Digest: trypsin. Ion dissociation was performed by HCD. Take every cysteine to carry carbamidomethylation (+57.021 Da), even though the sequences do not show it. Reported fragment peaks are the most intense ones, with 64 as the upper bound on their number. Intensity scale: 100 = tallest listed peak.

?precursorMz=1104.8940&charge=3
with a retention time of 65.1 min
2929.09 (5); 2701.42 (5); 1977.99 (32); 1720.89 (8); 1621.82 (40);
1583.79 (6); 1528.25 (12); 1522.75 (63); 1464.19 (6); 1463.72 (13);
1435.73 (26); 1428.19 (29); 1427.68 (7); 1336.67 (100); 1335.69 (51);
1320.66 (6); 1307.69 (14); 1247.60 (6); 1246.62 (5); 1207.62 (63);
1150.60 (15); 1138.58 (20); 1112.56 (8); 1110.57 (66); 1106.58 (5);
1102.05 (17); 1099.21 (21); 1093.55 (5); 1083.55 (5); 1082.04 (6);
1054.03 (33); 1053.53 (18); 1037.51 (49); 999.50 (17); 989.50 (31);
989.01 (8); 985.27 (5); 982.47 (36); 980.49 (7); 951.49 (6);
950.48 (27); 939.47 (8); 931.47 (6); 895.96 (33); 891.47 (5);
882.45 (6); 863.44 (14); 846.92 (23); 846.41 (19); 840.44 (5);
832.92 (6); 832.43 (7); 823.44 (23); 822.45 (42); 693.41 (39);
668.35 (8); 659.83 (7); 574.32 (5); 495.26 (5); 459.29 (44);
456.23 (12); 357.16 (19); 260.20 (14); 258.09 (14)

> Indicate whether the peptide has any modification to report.
Yes, the following: cyclisation to pyroglutamate on the N-terminus.

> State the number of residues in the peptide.
The peptide has 30 residues.

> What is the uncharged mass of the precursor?
First m/z − 1.00728, then × 3: 3311.660 Da.

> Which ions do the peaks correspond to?
258.09 PC internal | 260.20 y2 | 357.16 PCV internal | 456.23 PCVV internal | 459.29 y4 | 495.26 b4 | 574.32 y5 | 659.83 b11-NH3 2+ | 668.35 b11 2+ | 693.41 b6 | 822.45 b7 | 846.41 b14 2+ | 863.44 y8 | 895.96 b15 2+ | 939.47 b16 2+ | 950.48 y9 | 980.49 b17-NH3 2+ | 982.47 b8 | 989.01 b17 2+ | 989.50 y19 2+ | 1037.51 y10 | 1053.53 b18 2+ | 1054.03 b18 2+ iso1 | 1082.04 b19 2+ | 1093.55 b9-NH3 | 1099.21 parent-NH3 3+ | 1102.05 y21 2+ | 1110.57 b9 | 1138.58 b20 2+ | 1150.60 y11 | 1207.62 b10 | 1307.69 a11 | 1335.69 b11 | 1336.67 y13 | 1427.68 b26 2+ | 1435.73 y14 | 1522.75 y15 | 1583.79 b29 2+ | 1621.82 y16 | 1720.89 y17 | 1977.99 y19

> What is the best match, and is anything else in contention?
(-17.03)-QNLRVVECKPQPCVVSVEGLSSSTTDAQLK (confidence 99%)

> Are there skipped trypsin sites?
1, located after R4.

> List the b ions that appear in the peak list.
b4, b6, b7, b8, b9, b10, b11, b14, b15, b16, b17, b18, b19, b20, b26 and b29.